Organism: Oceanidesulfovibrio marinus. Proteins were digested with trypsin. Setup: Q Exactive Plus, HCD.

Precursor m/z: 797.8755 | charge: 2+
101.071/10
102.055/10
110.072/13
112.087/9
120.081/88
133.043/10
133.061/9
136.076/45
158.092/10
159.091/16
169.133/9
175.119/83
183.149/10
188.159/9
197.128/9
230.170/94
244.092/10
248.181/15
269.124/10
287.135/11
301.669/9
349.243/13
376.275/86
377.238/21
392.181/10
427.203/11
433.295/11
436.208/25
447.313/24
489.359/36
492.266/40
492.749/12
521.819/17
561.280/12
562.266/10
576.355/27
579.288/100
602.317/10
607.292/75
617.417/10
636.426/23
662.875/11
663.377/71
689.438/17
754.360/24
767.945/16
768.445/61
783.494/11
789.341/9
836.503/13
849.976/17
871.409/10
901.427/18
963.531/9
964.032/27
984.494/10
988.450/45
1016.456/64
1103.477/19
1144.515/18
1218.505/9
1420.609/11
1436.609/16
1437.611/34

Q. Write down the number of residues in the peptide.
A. Residue count: 10.

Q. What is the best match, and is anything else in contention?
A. (+229.16)-FDDFFDQFER (almost certain)

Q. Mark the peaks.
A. 175.119 y_1, 579.288 y_4, 988.450 y_7, 1103.477 y_8, 1218.505 y_9, 377.238 b_1, 492.266 b_2, 607.292 b_3, 754.360 b_4, 901.427 b_5, 1016.456 b_6, 1144.515 b_7, 158.092 y_1-NH3, 287.135 y_2-NH3, 561.280 y_4-H2O, 562.266 y_4-NH3, 349.243 a_1, 244.092 DQ internal, 101.071 immonium Q, 102.055 immonium E, 112.087 immonium R-NH3, 120.081 immonium F, 230.170 tag ion

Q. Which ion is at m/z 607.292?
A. For m/z 607.292, the assignment is b_3: the first 3 residues (FDD), charge 1+.

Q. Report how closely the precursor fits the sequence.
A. The theoretical m/z is 797.8724, which gives an error of +3.9 ppm.

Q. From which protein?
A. Probable periplasmic serine endoprotease DegP-like (DQK91_06545, A0A6P1ZJX4), residues 85 to 94; the same sequence is also encoded elsewhere (other genes: 1).

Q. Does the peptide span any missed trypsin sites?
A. No missed cleavages.